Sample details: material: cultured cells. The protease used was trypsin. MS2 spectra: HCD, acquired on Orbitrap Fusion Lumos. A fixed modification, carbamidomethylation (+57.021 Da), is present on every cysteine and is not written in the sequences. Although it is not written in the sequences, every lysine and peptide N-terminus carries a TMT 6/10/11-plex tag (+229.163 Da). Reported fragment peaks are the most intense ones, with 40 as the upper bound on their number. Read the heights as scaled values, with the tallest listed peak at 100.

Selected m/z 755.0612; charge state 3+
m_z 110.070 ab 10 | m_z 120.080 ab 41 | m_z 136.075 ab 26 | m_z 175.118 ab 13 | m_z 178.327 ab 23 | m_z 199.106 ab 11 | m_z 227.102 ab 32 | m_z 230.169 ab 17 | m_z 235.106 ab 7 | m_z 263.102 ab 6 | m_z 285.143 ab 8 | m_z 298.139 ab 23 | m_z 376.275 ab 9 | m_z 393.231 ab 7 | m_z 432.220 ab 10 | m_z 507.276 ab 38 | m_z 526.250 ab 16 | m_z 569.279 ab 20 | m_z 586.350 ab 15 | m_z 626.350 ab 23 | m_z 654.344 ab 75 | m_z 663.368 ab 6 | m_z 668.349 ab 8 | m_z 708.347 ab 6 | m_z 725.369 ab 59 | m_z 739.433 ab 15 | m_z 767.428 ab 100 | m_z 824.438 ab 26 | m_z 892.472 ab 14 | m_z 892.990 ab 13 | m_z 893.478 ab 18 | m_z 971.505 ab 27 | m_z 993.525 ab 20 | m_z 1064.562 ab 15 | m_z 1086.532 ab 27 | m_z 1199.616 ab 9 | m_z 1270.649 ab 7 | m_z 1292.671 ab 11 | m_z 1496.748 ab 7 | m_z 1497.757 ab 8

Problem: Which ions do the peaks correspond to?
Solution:
175.118: y1 +R
432.220: y3 +QE
569.279: y4 +H
285.143: y4(2+)
668.349: y5 +V
725.369: y6 +G
824.438: y7 +V
971.505: y8 +F
1086.532: y9 +D
1199.616: y10 +L
1270.649: y11 +A
1496.748: y13 +PE
393.231: b1 +Y
507.276: b2 +N
654.344: b3 +F
767.428: b4 +L
993.525: b6 +PE
1064.562: b7 +A
1292.671: b9 +LD
708.347: y6-NH3
626.350: a3
739.433: a4
199.106: int. PE-CO
227.102: int. PE
235.106: int. DF-CO
263.102: int. DF
298.139: int. PEA
526.250: int. PEALD
110.070: imm H
120.080: imm F
136.075: imm Y
230.169: whole tag
1497.757: y13+i

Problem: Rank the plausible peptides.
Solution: YNFLPEALDFVGVHQER
Certainty: very strong

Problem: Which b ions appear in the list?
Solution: b1, b2, b3, b4, b6, b7 and b9.

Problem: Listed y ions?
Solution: y1, y3, y4, y5, y6, y7, y8, y9, y10, y11 and y13.